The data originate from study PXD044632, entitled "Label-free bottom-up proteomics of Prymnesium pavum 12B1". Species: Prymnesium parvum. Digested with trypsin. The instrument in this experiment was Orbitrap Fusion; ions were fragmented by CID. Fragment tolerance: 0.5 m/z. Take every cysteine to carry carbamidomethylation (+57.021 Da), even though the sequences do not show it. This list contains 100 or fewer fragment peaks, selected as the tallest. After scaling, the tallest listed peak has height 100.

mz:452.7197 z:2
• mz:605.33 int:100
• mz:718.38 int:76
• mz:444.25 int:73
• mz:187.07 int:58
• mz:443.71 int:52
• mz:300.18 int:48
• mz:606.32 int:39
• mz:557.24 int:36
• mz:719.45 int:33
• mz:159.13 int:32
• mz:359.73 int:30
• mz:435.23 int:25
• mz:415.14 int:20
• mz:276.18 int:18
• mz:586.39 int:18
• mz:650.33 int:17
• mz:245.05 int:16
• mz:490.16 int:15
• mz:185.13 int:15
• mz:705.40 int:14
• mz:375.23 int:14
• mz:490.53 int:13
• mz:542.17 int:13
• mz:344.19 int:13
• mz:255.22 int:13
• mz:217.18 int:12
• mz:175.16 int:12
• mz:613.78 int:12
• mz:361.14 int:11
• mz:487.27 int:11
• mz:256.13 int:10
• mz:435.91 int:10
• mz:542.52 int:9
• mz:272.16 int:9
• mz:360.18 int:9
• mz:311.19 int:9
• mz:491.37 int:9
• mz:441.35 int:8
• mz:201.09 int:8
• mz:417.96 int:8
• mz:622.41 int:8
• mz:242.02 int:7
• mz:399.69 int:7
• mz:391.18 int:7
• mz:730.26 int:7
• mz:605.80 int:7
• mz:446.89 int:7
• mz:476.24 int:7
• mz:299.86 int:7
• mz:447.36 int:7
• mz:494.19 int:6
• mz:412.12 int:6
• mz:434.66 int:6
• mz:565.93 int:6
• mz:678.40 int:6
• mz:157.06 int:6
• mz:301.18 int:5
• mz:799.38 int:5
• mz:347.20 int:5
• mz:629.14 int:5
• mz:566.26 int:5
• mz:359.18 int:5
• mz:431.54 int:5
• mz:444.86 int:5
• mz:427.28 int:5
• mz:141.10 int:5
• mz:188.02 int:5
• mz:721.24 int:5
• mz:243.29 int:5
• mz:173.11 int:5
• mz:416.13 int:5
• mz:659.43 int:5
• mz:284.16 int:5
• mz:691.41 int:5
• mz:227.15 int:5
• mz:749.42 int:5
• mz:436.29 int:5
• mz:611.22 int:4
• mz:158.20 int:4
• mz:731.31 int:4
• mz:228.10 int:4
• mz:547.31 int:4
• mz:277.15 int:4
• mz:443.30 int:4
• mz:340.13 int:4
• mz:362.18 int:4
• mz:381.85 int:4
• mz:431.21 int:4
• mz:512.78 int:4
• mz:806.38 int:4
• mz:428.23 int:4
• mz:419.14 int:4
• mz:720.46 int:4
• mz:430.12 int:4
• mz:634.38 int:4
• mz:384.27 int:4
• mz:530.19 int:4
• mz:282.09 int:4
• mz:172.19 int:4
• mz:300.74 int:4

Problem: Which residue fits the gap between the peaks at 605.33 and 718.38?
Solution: The spacing comes out at 113.05. That corresponds to leucine or isoleucine (L/I), residue mass 113.08.

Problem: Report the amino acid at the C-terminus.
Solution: The residue is arginine (R).

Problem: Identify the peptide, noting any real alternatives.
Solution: DALDDVTR
Confidence: almost certain
Close rivals: -

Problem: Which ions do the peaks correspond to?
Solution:
- y5+, 605.33
- y6+, 718.38
- b2+, 187.07
- precursor-H2O++, 443.71
- b3+, 300.18
- y6+ isotope, 719.45
- a2+, 159.13
- y6++, 359.73
- b4+, 415.14
- y2+, 276.18
- y4+, 490.16
- y3+, 375.23
- y1+, 175.16
- a3+, 272.16
- b7+, 730.26
- b4+ isotope, 416.13
- b5+, 530.19
- b3-H2O+, 282.09

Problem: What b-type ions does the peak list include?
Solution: b2, b3, b4, b5 and b7.